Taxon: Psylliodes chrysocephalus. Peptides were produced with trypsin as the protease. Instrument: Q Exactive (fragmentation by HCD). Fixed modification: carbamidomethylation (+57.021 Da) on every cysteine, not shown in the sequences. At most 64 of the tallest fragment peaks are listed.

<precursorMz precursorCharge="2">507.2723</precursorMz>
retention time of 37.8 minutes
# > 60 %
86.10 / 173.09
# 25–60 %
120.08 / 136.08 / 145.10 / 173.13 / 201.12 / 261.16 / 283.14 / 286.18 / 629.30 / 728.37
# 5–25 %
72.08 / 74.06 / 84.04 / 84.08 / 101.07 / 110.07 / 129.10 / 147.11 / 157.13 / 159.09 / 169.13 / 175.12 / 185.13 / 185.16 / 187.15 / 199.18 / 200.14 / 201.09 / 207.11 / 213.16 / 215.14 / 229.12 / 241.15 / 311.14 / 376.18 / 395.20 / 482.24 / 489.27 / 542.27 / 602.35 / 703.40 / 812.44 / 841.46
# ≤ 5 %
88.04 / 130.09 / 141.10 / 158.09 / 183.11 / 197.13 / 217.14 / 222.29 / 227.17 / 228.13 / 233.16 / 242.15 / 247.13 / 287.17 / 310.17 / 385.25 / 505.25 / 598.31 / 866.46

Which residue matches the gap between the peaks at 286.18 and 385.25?
Gap of 99.07 observed, consistent with residue mass 99.07 for valine (V).

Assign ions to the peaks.
175.12 -> y1 +R, 395.20 -> y3 +GY, 542.27 -> y4 +F, 629.30 -> y5 +S, 728.37 -> y6 +V, 841.46 -> y7 +L, 173.09 -> b2 +TA, 286.18 -> b3 +L, 385.25 -> b4 +V, 158.09 -> y1-NH3, 74.06 -> a1, 145.10 -> a2, 157.13 -> AL-CO internal, 185.13 -> AL internal, 185.16 -> LV-CO internal, 213.16 -> LV internal, 72.08 -> imm. V, 86.10 -> imm. L/I, 120.08 -> imm. F, 136.08 -> imm. Y

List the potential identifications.
#1 TALVSFGYR | almost certain, 99%

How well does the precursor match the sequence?
The calculated m/z is 507.2744, so the error is -4.1 ppm.

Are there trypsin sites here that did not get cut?
Missed sites: 0.

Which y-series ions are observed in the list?
y1, y3, y4, y5, y6 and y7.

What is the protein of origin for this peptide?
Programmed cell death protein 6 (PSYICH_LOCUS5085, A0A9P0CQK9), residues 103 to 111.